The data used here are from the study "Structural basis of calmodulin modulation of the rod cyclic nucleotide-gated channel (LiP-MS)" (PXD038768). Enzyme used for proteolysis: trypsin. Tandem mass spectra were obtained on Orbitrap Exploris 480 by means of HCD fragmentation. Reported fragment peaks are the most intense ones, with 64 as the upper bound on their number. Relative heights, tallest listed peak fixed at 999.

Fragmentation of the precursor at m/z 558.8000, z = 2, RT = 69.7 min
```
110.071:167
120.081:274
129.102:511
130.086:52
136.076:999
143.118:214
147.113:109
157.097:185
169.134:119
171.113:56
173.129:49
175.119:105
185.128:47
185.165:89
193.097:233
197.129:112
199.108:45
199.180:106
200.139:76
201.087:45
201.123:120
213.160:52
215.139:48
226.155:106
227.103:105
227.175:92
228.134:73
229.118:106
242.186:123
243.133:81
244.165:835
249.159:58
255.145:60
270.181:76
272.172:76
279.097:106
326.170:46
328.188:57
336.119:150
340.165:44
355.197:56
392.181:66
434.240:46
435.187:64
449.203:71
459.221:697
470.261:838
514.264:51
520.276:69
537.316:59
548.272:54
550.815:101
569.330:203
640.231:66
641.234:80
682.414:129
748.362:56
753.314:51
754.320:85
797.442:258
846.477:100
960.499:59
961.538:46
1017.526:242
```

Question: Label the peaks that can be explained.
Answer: 147.11 y1 +K, 244.17 y2 +P, 470.26 y4 +PE, 569.33 y5 +V, 682.41 y6 +L, 797.44 y7 +D, 960.50 y8 +Y, 1017.53 y9 +G, 157.10 b2 +VG, 435.19 b4 +YD, 548.27 b5 +L, 130.09 y1-NH3, 226.16 y2-H2O, 355.20 y3-H2O, 129.10 a2, 520.28 a5, 169.13 internal-VP-CO, 185.17 internal-LV-CO, 197.13 internal-VP, 199.11 internal-PE-CO, 201.12 internal-DL-CO, 213.16 internal-LV, 227.10 internal-PE, 229.12 internal-DL, 279.10 internal-YD, 326.17 internal-VPE, 328.19 internal-DLV, 336.12 internal-GYD, 392.18 internal-YDL, 449.20 internal-GYDL, 136.08 immonium Y

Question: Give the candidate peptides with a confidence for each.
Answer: VGYDLVPEPK [firm]

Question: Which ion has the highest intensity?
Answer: The signal at m/z 136.076 corresponds to immonium Y, namely the immonium ion of tyrosine.

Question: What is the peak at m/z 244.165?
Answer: m/z 244.165, ion y2, the last 2 residues (PK), charge 1+.